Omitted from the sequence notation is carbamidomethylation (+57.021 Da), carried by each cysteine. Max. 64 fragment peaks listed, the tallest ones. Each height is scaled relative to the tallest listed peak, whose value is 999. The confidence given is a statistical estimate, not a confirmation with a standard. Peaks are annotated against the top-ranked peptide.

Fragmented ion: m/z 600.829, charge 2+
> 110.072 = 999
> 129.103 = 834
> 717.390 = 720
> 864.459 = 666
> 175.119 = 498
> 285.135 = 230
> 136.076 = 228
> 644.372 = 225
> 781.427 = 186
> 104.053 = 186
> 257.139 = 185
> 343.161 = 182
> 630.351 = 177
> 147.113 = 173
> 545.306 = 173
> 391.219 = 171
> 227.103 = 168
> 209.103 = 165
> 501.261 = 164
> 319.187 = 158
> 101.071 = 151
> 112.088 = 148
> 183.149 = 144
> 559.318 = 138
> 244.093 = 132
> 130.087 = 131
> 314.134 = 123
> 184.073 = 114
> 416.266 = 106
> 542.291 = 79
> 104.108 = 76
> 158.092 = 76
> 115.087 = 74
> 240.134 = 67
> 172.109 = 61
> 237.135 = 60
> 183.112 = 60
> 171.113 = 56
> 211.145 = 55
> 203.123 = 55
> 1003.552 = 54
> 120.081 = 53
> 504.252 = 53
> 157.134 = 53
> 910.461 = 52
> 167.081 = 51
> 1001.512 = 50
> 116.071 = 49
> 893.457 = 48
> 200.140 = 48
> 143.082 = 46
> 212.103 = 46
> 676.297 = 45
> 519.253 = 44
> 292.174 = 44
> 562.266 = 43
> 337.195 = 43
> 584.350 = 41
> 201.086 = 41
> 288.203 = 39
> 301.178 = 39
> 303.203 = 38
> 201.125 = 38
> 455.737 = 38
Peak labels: nothing assigned
Putative peptide: unknown
Measured neutral mass: 1199.643 Da

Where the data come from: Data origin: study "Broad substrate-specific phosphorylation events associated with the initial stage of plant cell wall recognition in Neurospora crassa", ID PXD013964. The biological material was derived from Neurospora crassa. The sample: strain: FGSC 2489; genotype: wild type; medium: Vogel's salts, pre-grown on 2% sucrose; treatment: D-galacturonic acid + L-rhamnose; dose: 1 mM each; time: 2 minute. Proteins were subjected to digestion with trypsin. The measurements were made on Q Exactive.